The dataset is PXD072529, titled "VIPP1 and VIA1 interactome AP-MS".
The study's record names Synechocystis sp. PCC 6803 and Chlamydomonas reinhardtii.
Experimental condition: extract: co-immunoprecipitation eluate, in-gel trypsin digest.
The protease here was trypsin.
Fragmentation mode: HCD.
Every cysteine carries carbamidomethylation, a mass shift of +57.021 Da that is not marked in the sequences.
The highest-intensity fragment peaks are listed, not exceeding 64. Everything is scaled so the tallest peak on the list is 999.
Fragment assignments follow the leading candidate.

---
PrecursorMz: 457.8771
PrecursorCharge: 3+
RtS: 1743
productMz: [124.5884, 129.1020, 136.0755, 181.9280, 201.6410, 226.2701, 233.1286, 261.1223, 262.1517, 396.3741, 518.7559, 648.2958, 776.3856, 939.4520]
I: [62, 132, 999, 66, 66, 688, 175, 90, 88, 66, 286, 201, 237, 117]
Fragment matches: 136.0755 is imm(Y); 518.7559 is y8++; 776.3856 is y6+; 648.2958 is y5+; 233.1286 is int. YP-CO; 939.4520 is y7+; 261.1223 is int. YP; 262.1517 is y2+
Peptide: DGYPYKEQESR, near certain
Modified residues: none
Elemental formula: C59H86N16O22
Error: -0.6 ppm
Matched intensity: 67%
Bonds covered: 5 of 10
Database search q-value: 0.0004
Protein: Methionine aminopeptidase (CHLRE_06g279750v5, A8J1Z0)
Protein's organism: Chlamydomonas reinhardtii
Residues whose order the peaks leave open: D1-Y3, E7-E9, S10-R11